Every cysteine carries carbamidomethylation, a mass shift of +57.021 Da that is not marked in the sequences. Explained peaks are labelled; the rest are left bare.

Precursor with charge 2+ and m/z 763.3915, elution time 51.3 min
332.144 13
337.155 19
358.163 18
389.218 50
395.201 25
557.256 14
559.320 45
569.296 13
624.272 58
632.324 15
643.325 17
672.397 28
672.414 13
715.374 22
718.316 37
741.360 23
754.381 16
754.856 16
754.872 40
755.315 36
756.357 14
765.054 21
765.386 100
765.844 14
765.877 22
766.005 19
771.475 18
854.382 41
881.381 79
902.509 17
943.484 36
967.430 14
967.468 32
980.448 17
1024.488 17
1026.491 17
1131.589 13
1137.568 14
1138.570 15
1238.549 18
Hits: no confident match
Measured neutral mass: 1524.768 Da

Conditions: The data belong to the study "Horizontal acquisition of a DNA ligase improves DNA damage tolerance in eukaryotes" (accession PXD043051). Sample source (organism): Adineta vaga. Recorded for this sample: material: whole animal soluble protein extract. The digest was prepared with trypsin. Analysis was carried out on timsTOF Pro.